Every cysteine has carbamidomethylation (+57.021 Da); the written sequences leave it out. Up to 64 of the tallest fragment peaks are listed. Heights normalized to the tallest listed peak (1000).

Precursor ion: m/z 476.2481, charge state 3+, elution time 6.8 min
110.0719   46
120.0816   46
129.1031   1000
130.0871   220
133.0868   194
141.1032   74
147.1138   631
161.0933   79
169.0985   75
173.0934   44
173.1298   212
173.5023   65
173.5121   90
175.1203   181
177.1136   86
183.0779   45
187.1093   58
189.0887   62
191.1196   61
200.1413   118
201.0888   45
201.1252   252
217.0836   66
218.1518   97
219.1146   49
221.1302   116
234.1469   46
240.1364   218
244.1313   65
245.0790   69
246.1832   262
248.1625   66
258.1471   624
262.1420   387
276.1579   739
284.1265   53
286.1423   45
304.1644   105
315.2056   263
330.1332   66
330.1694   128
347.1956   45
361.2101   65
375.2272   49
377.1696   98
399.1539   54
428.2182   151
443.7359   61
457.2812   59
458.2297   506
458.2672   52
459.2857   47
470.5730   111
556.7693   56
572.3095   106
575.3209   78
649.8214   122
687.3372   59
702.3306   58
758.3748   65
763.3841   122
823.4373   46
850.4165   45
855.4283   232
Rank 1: KDEAKPADDAAPAK
Estimated confidence: 99%
Also possible: none
Modified residues: none
Molecular formula: C60H99N17O23
Theoretical neutral mass: 1425.7100 Da
Error: +8.7 ppm
Matched intensity: 42%
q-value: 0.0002
Protein: Elongation factor 1-gamma 2 (TEF4, P36008)
Residues: 236-249
Organism: Saccharomyces cerevisiae
Precursor neutral mass: 1425.722 Da
Order taken from the database: E3-K5
Annotated peaks: 129.1031 is y1-H2O+, 130.0871 is y1-NH3+, 147.1138 is y1+, 200.1413 is y2-H2O+, 201.1252 is y2-NH3+, 218.1518 is y2+, 240.1364 is int(AAP), 244.1313 is b2+, 284.1265 is int(PAD), 315.2056 is y3+, 399.1539 is int(PADD), 428.2182 is b8++, 457.2812 is y5+, 470.5730 is parent-NH3+++, 556.7693 is b11++, 572.3095 is b5+, 649.8214 is y13++, 687.3372 is y7+, 758.3748 is y8+, 855.4283 is b8+

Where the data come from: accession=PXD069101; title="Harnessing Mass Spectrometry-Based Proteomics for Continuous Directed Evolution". Sample from Saccharomyces cerevisiae. Sample conditions: method: nano C18 LC, Orbitrap Fusion DDA, label-free. The digest was prepared with trypsin. Spectra were acquired by HCD fragmentation.